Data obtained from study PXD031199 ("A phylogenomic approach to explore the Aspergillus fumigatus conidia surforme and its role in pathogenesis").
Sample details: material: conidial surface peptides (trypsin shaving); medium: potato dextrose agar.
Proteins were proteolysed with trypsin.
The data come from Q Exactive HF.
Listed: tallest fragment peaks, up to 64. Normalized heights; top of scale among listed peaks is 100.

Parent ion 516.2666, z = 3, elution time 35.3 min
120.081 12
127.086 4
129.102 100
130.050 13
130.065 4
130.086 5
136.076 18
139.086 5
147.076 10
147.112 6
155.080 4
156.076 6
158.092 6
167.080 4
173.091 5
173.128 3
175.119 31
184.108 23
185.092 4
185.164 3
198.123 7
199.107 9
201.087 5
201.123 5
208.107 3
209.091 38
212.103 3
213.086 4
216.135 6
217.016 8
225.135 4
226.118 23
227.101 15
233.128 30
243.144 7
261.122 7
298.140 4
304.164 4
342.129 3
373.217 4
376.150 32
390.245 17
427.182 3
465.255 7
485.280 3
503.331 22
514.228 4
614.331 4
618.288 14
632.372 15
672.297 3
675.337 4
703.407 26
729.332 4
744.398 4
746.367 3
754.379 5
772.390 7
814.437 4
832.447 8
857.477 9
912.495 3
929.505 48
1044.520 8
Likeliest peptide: NKPYDPEAELSKR (confidence 98%)
Mods: none
Molecular formula: C67H107N19O23
Backbone bonds with an ion: 9 of 12
Protein match: Uncharacterized protein (ALT_7123, A0AAN4TDF6)
Measured neutral mass: 1545.778 Da
Order taken from the database: N1-K2, P3-Y4, S11-K12
Marked peaks: 136.076 is Y immonium, 158.092 is y1-NH3, 175.119 is y1, 225.135 is b2-H2O, 226.118 is b2-NH3, 243.144 is b2, 298.140 is int(PEA), 342.129 is int(DPE), 373.217 is y3-NH3, 376.150 is int(PYD), 390.245 is y3, 427.182 is int(PEAE), 465.255 is y8++, 503.331 is y4, 618.288 is b5, 632.372 is y5, 703.407 is y6, 814.437 is y7-H2O, 832.447 is y7, 929.505 is y8, 1044.520 is y9